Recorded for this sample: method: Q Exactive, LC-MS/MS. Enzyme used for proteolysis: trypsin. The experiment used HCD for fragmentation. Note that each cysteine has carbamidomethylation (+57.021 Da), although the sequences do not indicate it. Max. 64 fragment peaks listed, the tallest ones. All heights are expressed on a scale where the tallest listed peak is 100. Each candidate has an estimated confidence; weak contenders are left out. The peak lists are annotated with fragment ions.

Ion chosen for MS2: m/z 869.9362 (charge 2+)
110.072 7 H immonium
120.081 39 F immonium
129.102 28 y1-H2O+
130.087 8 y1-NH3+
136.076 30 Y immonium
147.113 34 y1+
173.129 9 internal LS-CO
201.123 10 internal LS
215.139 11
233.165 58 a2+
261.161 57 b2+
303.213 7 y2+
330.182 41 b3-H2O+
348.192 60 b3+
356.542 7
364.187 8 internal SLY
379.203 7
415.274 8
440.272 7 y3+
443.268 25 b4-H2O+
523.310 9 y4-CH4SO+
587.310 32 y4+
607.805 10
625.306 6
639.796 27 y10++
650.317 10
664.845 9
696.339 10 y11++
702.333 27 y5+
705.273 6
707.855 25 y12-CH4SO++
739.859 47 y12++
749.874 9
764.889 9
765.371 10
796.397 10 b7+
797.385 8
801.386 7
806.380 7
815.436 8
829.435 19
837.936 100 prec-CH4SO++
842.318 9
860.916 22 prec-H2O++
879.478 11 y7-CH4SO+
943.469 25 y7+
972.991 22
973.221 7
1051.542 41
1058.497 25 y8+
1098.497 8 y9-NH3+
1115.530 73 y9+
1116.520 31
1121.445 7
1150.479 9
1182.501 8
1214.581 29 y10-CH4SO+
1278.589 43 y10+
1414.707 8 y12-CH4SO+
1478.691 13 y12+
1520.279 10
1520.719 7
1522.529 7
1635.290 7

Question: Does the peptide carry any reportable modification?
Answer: Yes. To be listed: oxidation on M11.

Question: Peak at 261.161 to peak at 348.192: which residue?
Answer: The separation is 87.031, consistent with serine (S) at residue mass 87.032.

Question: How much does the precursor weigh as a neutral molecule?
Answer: 1737.858 Da = 2 × (m/z − 1.00728).

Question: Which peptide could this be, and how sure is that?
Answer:
1. FLSLYGDQIDM(ox)HRK	very high

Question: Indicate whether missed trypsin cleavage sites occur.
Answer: The enzyme failed to cut after R13, giving a count of 1.

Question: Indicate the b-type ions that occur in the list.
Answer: b2, b3 and b7.

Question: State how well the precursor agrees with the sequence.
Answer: The theoretical m/z is 869.9327, which gives an error of +4.0 ppm.